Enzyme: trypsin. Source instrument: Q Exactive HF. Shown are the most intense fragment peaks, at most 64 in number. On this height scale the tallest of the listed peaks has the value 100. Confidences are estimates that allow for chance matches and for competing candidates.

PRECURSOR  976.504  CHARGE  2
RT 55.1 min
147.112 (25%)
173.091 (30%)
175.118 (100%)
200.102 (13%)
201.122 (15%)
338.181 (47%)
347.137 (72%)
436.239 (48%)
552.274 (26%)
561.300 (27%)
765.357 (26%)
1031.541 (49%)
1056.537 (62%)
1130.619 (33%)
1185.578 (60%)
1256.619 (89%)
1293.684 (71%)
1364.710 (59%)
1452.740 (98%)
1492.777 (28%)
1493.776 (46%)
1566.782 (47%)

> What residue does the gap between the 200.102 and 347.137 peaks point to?
Gap: 147.035 | Match: methionine (M) with oxidation | Residue mass: 147.035

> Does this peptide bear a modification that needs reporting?
Yes, it is modified: oxidation on M3.

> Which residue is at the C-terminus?
Residue: arginine (R).

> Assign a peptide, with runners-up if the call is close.
AQM(ox)IQAYVNTAALGSIER
Probability correct: 0.99
Alternative assignments: none found

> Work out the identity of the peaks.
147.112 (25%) [?]
173.091 (30%) [int(TA)]
175.118 (100%) [y1]
200.102 (13%) [b2]
201.122 (15%) [int(SI)]
338.181 (47%) [?]
347.137 (72%) [b3]
436.239 (48%) [?]
552.274 (26%) [?]
561.300 (27%) [y5]
765.357 (26%) [?]
1031.541 (49%) [y10]
1056.537 (62%) [?]
1130.619 (33%) [y11]
1185.578 (60%) [?]
1256.619 (89%) [?]
1293.684 (71%) [y12]
1364.710 (59%) [y13]
1452.740 (98%) [?]
1492.777 (28%) [y14]
1493.776 (46%) [y14 iso1]
1566.782 (47%) [?]